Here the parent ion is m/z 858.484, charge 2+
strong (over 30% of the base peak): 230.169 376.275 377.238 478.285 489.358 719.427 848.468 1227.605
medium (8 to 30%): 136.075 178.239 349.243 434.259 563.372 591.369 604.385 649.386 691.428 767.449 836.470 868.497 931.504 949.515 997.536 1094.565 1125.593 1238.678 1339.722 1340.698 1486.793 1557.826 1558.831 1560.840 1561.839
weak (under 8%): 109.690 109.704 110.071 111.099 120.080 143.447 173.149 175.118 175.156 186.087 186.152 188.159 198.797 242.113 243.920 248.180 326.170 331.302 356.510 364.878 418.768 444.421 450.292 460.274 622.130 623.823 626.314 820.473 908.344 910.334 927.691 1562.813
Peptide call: (+229.16)-FTLQETYDLK(+229.16)
Estimated confidence: 99%
Other candidates: none found
Mods: a TMT 6/10/11-plex tag on the N-terminus and a TMT 6/10/11-plex tag on K10 | Monoisotopic mass: 1714.9547 Da | Backbone bonds with an ion: 9 of 9 | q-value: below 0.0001 | Protein: Serpin B10 (SERPINB10, A0ABI7X796) | Neutral mass: 1714.953 Da
Peak labels: 230.17 tag ion; 489.36 y2; 1227.61 b8; 478.29 b2; 719.43 b4; 376.28 y1; 377.24 b1; 848.47 b5; 591.37 b3; 949.52 b6; 349.24 a1; 868.50 y5; 1125.59 y7; 997.54 y6; 604.39 y3; 1238.68 y8; 767.45 y4; 1339.72 y9; 136.08 Y immonium; 1340.70 b9; 563.37 a3; 1094.57 b7-H2O; 931.50 b6-H2O; 691.43 a4; 450.29 a2; 820.47 a5; 120.08 F immonium; 460.27 b2-H2O

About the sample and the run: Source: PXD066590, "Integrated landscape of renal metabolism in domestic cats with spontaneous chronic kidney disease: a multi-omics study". The origin of the sample is Felis catus. Peptides were produced with trypsin as the protease. The data come from Orbitrap Fusion Lumos.